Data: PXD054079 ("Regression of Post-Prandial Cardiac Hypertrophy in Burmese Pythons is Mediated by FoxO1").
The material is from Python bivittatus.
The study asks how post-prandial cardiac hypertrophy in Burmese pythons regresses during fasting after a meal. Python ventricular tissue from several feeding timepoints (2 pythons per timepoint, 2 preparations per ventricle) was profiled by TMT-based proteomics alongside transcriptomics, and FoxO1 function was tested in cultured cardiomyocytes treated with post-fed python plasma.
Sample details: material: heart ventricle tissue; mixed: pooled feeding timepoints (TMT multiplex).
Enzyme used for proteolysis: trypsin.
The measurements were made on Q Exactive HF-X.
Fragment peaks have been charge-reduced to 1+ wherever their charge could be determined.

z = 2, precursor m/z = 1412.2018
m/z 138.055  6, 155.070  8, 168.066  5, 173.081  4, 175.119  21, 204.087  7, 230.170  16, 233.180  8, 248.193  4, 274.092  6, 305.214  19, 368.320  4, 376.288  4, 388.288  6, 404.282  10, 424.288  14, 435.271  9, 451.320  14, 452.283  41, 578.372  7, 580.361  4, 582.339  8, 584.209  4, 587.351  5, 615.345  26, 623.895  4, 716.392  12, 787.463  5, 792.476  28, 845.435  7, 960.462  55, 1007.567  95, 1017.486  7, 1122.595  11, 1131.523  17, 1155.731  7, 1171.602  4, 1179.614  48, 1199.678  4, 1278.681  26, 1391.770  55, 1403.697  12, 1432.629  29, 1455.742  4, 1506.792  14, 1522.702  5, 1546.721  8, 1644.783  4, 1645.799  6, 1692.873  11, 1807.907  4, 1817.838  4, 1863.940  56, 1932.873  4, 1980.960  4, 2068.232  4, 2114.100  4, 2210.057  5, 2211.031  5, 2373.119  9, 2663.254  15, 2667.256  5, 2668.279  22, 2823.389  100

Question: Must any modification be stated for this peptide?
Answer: Yes, record a TMTpro tag on the N-terminus and deamidation on N13.

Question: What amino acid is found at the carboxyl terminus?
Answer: Residue: arginine (R).

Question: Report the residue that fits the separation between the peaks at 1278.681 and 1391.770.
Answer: The step is 113.089; leucine or isoleucine (L/I) has residue mass 113.084 and matches it.

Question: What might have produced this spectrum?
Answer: (+304.21)-FYTEDGNWDLVGN(+0.98)NTPIFFIR, 0.95

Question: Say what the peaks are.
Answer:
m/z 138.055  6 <unknown>, 155.070  8 <unknown>, 168.066  5 <unknown>, 173.081  4 <unknown>, 175.119  21 <y_1+>, 204.087  7 <unknown>, 230.170  16 <unknown>, 233.180  8 <unknown>, 248.193  4 <unknown>, 274.092  6 <unknown>, 305.214  19 <tag ion>, 368.320  4 <unknown>, 376.288  4 <unknown>, 388.288  6 <unknown>, 404.282  10 <unknown>, 424.288  14 <a_1+>, 435.271  9 <y_3+>, 451.320  14 <unknown>, 452.283  41 <b_1+>, 578.372  7 <unknown>, 580.361  4 <unknown>, 582.339  8 <y_4+>, 584.209  4 <unknown>, 587.351  5 <a_2+>, 615.345  26 <b_2+>, 623.895  4 <unknown>, 716.392  12 <b_3+>, 787.463  5 <unknown>, 792.476  28 <y_6+>, 845.435  7 <b_4+>, 960.462  55 <b_5+>, 1007.567  95 <y_8+>, 1017.486  7 <b_6+>, 1122.595  11 <y_9+>, 1131.523  17 <b_7+>, 1155.731  7 <unknown>, 1171.602  4 <unknown>, 1179.614  48 <y_10+>, 1199.678  4 <unknown>, 1278.681  26 <y_11+>, 1391.770  55 <y_12+>, 1403.697  12 <precursor-NH3++>, 1432.629  29 <b_9+>, 1455.742  4 <unknown>, 1506.792  14 <y_13+>, 1522.702  5 <unknown>, 1546.721  8 <unknown>, 1644.783  4 <b_11+>, 1645.799  6 <b_11+ 13C>, 1692.873  11 <y_14+>, 1807.907  4 <unknown>, 1817.838  4 <unknown>, 1863.940  56 <y_16+>, 1932.873  4 <unknown>, 1980.960  4 <unknown>, 2068.232  4 <unknown>, 2114.100  4 <unknown>, 2210.057  5 <unknown>, 2211.031  5 <unknown>, 2373.119  9 <unknown>, 2663.254  15 <unknown>, 2667.256  5 <unknown>, 2668.279  22 <unknown>, 2823.389  100 <precursor+>